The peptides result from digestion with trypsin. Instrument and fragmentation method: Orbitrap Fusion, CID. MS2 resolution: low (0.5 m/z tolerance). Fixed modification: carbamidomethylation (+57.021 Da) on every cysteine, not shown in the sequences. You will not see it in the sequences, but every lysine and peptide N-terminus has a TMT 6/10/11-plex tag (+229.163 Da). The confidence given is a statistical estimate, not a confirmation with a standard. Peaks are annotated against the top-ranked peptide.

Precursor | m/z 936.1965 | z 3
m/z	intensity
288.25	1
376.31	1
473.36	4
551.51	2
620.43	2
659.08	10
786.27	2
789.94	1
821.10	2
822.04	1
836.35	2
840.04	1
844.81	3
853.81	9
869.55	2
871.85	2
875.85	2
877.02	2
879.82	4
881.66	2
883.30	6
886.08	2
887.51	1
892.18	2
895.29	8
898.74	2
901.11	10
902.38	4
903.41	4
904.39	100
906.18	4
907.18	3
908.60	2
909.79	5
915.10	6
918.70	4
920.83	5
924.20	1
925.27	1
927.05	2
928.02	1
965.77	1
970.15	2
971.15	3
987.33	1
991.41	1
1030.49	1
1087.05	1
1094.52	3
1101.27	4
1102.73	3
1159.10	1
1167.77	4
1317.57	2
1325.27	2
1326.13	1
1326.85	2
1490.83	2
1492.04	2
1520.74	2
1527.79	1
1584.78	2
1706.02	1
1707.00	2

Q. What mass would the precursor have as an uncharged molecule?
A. (m/z − 1.00728) × 3 = 2805.568 Da.

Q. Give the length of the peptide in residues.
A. Peptide length = 19 residues.

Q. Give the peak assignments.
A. {"y2 +PK": 473.36, "b12 2+": 853.81, "b13 2+ +P": 902.38, "b16 2+ +QQQ": 1094.52, "b17 2+ +F": 1167.77, "y9 2+ or b8 2+": 659.08}

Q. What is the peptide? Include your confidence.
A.
1. GVFTKPIDSSSQPQQQFPK, probability 99%

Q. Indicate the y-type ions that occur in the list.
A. y2.

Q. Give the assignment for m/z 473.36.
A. m/z 473.36, ion y2, the last 2 residues (PK), charge 1+.